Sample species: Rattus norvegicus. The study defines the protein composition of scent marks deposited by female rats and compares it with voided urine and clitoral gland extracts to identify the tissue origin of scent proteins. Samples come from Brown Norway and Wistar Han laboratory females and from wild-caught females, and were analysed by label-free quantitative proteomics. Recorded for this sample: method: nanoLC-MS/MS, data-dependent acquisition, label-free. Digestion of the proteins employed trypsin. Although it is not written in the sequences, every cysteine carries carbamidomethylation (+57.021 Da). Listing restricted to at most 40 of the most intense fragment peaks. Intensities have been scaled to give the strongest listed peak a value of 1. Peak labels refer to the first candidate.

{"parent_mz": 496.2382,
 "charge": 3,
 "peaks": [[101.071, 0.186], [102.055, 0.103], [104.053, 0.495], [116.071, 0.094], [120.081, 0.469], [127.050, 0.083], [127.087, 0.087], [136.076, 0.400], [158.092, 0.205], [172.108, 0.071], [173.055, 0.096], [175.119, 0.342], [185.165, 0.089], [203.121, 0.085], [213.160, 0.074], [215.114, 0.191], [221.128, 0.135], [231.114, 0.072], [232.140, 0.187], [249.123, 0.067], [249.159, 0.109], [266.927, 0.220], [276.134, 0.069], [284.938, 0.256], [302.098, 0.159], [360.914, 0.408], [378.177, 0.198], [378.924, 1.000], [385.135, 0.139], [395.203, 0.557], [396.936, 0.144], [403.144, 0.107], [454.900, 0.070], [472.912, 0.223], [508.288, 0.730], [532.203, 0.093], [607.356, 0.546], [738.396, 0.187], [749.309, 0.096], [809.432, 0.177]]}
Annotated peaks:
101.071 imm. Q
102.055 imm. E
104.053 imm. M
120.081 imm. F
136.076 imm. Y
158.092 y1-17
173.055 b2
175.119 y1
185.165 int VL-28
203.121 int MV-28
213.160 int VL
215.114 y2-17
221.128 int TF-28
231.114 int MV
232.140 y2
249.123 int TF
276.134 int FQ
302.098 b3
378.177 y3-17
385.135 b4-18
395.203 y3
403.144 b4
508.288 y4
532.203 b5-18
607.356 y5
738.396 y6
749.309 b7
809.432 y7
Ranked matches: {"N[Deamidated]GETFQAMVLYGR": 0.98}
Modified residues: deamidation on N1; Intensity explained: 69%; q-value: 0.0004